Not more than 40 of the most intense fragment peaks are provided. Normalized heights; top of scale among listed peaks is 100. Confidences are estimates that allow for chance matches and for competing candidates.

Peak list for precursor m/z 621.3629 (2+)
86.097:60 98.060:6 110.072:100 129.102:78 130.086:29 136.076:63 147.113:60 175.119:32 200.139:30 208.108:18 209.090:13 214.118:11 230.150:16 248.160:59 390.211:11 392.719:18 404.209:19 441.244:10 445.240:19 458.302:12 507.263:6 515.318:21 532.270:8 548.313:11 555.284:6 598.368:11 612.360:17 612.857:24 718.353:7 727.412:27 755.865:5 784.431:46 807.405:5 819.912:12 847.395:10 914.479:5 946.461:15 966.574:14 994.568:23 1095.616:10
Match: RAISGLEGPLTK
Confidence: high, 99%
Modifications: none
Monoisotopic mass: 1240.7139 Da
Mass error: -2.2 ppm
Bond coverage: 6 of 11
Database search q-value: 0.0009
Source protein: RNA-binding protein 27 (Rbm27, Q5SFM8)
Location: 563-574
Taxon: Mus musculus
Order not shown by the fragments: R1-L6
Peaks accounted for: 86.10 = L/I immonium | 129.10 = y1-H2O | 130.09 = y1-NH3 | 147.11 = y1 | 230.15 = y2-H2O | 248.16 = y2 | 392.72 = b8²⁺ | 441.24 = b9²⁺ | 515.32 = y5 | 548.31 = b11²⁺ | 598.37 = b6 | 612.36 = p-H2O²⁺ | 612.86 = p-NH3²⁺ | 727.41 = b7 | 784.43 = b8 | 966.57 = a10 | 994.57 = b10 | 1095.62 = b11

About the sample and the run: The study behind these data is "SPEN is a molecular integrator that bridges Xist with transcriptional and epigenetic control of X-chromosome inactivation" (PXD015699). The sample was obtained from Mus musculus. Experimental condition: material: nuclear extract; extract: GFP-trap immunoprecipitate. Enzyme used for proteolysis: trypsin. Instrument: Q Exactive HF-X, HCD.